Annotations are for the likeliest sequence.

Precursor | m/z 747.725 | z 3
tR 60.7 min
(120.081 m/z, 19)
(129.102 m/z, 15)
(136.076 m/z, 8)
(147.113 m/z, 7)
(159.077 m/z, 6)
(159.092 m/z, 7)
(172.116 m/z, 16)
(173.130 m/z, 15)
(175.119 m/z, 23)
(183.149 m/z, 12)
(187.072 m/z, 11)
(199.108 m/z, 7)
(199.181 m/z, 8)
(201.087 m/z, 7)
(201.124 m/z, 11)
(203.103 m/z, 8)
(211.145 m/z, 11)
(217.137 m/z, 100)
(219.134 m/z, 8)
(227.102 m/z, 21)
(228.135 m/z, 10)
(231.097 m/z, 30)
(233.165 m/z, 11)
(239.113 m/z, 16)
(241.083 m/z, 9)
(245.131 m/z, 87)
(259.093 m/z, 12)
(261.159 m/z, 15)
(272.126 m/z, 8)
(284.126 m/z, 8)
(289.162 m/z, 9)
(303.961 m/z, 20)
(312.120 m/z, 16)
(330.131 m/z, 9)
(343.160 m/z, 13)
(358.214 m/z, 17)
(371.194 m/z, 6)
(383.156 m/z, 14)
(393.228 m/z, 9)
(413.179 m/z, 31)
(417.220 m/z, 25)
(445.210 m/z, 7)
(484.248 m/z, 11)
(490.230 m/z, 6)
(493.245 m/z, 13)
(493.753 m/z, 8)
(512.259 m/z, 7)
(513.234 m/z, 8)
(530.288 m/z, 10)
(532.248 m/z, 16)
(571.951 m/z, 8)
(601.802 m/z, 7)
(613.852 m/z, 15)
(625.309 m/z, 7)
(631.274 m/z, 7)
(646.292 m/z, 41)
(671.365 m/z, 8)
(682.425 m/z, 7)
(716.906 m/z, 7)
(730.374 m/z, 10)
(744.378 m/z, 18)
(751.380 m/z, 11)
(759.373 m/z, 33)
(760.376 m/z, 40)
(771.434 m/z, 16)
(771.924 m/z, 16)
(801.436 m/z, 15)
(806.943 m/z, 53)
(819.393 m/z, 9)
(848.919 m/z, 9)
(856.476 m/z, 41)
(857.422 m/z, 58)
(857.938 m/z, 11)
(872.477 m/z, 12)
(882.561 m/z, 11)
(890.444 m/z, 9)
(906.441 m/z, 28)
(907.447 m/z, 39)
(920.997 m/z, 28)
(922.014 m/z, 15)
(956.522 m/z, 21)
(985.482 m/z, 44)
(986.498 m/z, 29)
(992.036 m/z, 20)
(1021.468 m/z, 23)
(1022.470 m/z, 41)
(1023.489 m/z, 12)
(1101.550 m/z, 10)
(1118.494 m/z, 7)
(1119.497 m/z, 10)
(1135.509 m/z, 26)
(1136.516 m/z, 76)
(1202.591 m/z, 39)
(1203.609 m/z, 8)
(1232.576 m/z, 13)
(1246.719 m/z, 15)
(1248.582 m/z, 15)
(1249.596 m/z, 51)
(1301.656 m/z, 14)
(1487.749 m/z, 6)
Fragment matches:
- 175.119: y1 +R
- 613.852: y12^2+
- 671.365: y13^2+ +D
- 806.943: y16^2+ +ASL
- 856.476: y17^2+ +V
- 920.997: y18^2+ +E
- 956.522: y19^2+ +A
- 992.036: y20^2+ +A
- 259.093: b2 +EE
- 330.131: b3 +A
- 241.083: b2-H2O
- 312.120: b3-H2O
- 383.156: b4-H2O
- 231.097: a2
Match: EEAAEVASLDVANIISGSGRPR
Confidence: fairly confident
Explained intensity: 16%
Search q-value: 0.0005
Protein: HIRA-interacting protein 3 (HIRIP3, Q9BW71)
Neutral mass: 2240.153 Da
Probably mixed in: MLLNDFLNDQNR, 2+, precursor 746.87. Ions: b2 245.131, y2 289.162, b3 358.214, y3 417.220, y4 532.248, y5 646.292, y6 759.373, y7 906.441, y8 1021.468, y9 1135.509

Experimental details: Source organism: Homo sapiens. The sample: strain: RD cell line; EV-A71 strain H; material: cells; medium: DMEM with 2% FBS; treatment: EV-A71 infection + vehicle (PBS); dose: MOI 0.01; time: 24 h. Enzyme: trypsin. MS instrument: Q Exactive HF | fragmentation: HCD.